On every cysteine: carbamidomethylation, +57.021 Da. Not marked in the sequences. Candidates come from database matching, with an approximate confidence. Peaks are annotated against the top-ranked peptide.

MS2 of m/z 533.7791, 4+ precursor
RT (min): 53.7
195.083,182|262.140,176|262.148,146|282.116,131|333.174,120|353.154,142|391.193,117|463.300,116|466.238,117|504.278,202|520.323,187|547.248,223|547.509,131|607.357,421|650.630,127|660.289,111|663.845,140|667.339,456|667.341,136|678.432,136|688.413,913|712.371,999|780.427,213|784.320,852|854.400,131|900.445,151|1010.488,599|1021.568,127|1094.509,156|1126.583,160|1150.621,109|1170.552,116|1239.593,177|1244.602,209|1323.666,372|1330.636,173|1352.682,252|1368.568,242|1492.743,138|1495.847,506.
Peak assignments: 262.148 -> y2; 282.116 -> b3; 353.154 -> b4; 391.193 -> y3; 466.238 -> b5; 504.278 -> y4; 667.341 -> y5; 780.427 -> y6; 854.400 -> b9; 1021.568 -> y8; 1094.509 -> b11-NH3; 1150.621 -> y9; 1239.593 -> b12; 1352.682 -> b13
What it could be:
1. HGSAISSVDKEQILYLESR, 0.99
Mods: none; Monoisotopic mass: 2131.0909 Da; Error: -1.7 ppm; Matched intensity: 21%; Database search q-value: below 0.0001; Protein's organism: Cuniculiplasma divulgatum; Measured neutral mass: 2131.087 Da

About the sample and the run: Material from Cuniculiplasma divulgatum was analysed. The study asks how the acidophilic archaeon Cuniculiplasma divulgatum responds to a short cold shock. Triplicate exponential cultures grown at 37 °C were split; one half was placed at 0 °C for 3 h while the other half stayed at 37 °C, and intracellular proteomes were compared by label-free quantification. Sample conditions: strain: S5 (JCM 30642T); material: cells; medium: modified DSMZ medium 88. Enzymatic digestion was performed using trypsin.